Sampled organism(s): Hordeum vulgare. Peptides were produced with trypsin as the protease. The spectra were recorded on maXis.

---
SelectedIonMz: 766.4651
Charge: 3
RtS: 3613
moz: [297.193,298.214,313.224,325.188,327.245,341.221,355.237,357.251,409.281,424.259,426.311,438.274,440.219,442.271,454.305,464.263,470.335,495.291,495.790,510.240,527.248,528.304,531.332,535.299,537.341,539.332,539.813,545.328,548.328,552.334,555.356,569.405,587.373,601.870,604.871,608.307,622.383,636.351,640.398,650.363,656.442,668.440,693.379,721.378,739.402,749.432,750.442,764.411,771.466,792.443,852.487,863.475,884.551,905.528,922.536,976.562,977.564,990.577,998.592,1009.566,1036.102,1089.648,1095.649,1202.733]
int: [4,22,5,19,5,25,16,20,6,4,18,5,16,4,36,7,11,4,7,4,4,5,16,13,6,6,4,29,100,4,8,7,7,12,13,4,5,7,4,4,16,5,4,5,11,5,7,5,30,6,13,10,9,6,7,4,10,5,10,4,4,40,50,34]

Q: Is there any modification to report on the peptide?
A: Yes, the peptide carries deamidation on N17.

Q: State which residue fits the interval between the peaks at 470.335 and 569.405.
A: For a gap of 99.070, the match is valine (V), with residue mass 99.068.

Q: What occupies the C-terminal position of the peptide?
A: Lysine, K.

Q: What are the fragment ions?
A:
b3 298.21
internal IPN 325.19
internal LAGV 341.22
b4 355.24
y3 357.25
internal VIPN 424.26
a5 426.31
internal IPNI 438.27
internal PNIN[+0.9840] 440.22
b5 454.31
y4 470.34
b11++ 495.79
internal PNIN[+0.9840]S 527.25
b6-H2O 537.34
y10-NH3++ 539.81
b12++ 545.33
y10++ 548.33
b6 555.36
y5 569.41
b13++ 601.87
y11++ 604.87
y6 656.44
b7 668.44
y7 771.47
y8 884.55
b19-H2O++ 905.53
y18++ 922.54
b11 990.58
y9 998.59
y21++ 1036.10
b12 1089.65
y10 1095.65
b13 1202.73

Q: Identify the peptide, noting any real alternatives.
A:
- LLAGVTIAHGGVIPNIN[+0.9840]SVLLPK - secure

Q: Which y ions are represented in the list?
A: y3, y4, y5, y6, y7, y8, y9, y10, y11, y18 and y21.

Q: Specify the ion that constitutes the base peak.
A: The ion observed at m/z 548.328 is y10++. It represents the last 10 residues (PNINSVLLPK), charge 2+.

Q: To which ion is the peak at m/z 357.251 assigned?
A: At m/z 357.251: y3, corresponding to the last 3 residues (LPK), charge 1+.

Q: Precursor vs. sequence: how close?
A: Expected m/z 766.4579; deviation +9.4 ppm.